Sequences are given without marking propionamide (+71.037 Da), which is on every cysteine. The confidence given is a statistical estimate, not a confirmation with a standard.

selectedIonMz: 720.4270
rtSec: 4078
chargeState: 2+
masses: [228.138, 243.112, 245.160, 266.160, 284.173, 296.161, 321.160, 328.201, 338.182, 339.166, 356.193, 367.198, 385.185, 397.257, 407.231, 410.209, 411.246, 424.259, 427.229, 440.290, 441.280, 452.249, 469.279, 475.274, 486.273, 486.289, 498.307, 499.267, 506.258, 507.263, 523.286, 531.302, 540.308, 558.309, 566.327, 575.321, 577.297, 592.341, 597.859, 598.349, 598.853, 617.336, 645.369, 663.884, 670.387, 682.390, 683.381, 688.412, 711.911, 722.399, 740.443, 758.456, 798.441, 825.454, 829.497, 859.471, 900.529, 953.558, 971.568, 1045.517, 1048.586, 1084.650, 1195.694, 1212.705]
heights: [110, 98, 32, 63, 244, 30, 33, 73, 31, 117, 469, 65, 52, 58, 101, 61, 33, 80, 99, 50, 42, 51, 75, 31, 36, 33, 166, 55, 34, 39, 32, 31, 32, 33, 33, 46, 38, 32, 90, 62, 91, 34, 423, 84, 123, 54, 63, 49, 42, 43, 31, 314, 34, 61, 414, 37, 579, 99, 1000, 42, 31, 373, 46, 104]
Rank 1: INQIAAALFTIHK
Match confidence: 99%
Competing matches: none in contention
PTMs: none | Precursor mass error: +6.8 ppm | Backbone bonds with an ion: 11 of 12 | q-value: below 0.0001 | Source protein: Nck-associated protein 1 (NCKAP1, Q9Y2A7) | Protein's organism: Homo sapiens | Termini: one end was not made by the enzyme
Assignments: y2 (284.173), y3 (397.257), y4 (498.307), y5 (645.369), y6 (758.456), y7 (829.497), y8 (900.529), y9 (971.568), y9++ (486.289), y10 (1084.650), y11 (1212.705), y12++ (663.884), b2 (228.138), b3 (356.193), b4 (469.279), b5 (540.308), b7 (682.390), y2-H2O (266.160), y6-H2O (740.443), y9-H2O (953.558), y11-NH3 (1195.694), y11-H2O++ (597.859), y11-NH3++ (598.349), b3-H2O (338.182), b3-NH3 (339.166), b4-NH3 (452.249), b5-NH3 (523.286), a3 (328.201), a4 (441.280), p-NH3++ (711.911), internal NQIA (427.229), internal FTIH (499.267), y11-NH3++ iso1 (598.853)

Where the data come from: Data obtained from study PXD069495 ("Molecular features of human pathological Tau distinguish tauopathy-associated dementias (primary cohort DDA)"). Species of origin: Homo sapiens. Cortex homogenised, sarkosyl-insoluble fraction isolated by ultracentrifugation, FASP trypsin digestion with acrylamide alkylation, C18 desalting; nanoElute C18 90 min gradient on timsTOF Pro in DDA-PASEF mode. Protein digestion was performed with trypsin. The measurements were made on timsTOF Pro.